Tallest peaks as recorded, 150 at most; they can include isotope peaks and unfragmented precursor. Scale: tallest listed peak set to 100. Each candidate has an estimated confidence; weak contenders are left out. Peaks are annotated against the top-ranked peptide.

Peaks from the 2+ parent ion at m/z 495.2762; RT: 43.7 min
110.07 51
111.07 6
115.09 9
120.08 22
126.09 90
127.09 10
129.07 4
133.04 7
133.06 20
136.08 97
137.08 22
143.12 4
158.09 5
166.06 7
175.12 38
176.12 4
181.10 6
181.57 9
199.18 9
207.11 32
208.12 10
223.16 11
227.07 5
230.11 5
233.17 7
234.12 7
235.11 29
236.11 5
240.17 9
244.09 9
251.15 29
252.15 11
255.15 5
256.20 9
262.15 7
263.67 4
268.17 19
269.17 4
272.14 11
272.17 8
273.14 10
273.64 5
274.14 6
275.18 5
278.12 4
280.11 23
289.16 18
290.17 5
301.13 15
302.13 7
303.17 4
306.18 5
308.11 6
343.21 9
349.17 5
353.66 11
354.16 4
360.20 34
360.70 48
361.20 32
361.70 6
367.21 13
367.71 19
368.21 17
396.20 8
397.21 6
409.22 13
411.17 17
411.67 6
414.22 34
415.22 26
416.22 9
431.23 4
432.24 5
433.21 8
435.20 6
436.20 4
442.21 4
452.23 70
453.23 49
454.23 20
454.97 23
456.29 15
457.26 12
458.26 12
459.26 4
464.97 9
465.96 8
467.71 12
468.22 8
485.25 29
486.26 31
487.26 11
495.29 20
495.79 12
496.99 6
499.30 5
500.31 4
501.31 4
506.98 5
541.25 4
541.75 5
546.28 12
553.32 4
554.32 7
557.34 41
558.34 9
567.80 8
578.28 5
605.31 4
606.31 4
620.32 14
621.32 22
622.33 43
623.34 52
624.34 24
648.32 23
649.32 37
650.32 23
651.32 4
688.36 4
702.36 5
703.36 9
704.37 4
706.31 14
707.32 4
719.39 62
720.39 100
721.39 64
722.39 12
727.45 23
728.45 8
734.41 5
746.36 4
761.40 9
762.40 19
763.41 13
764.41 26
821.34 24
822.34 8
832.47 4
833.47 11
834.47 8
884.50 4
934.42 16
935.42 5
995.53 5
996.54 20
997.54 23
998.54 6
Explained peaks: [(175.12, "y1 +R"), (272.17, "y2 +P"), (343.21, "y3 +A"), (456.29, "y4 +L"), (557.34, "y5 +T"), (727.45, "y6 +K[Acetyl]"), (433.21, "b3 +DFK[Acetyl]"), (158.09, "y1-NH3"), (255.15, "y2-NH3"), (235.11, "a2"), (120.08, "imm(F)"), (126.09, "imm(K(ac)-NH3)"), (143.12, "imm(K(ac))"), (127.09, "imm(K(ac)-NH3) isotope"), (176.12, "y1 isotope"), (236.11, "a2 isotope"), (558.34, "y5 isotope"), (728.45, "y6 isotope")]
Putative IDs: {"DFK[Acetyl]TLAPR": "90%"}
Mods: acetylation on K3 | Mass error: +3.7 ppm | Intensity explained: 14% | Bond coverage: 6 of 7 | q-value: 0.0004 | Protein match: Ubiquitin-like-specific protease 1 (ULP1, Q02724) | Protein positions: 439-446 | Organism: Saccharomyces cerevisiae
Looks chimeric with: DQC[Carbamidomethyl]FLDC[Carbamidomethyl]HFSR/3 at m/z 495.54, with b2 244.09, y2 262.15, y3 409.22, y4 546.28, y5 706.31, y6 821.34, y7 934.42

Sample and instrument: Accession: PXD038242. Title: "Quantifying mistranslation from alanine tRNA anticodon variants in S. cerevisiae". The sample analysed here came from Saccharomyces cerevisiae. Recorded for this sample: material: cells; medium: medium lacking leucine and uracil. Digestion was done with trypsin. For these measurements the instrument was Orbitrap Eclipse and fragmentation was done by HCD.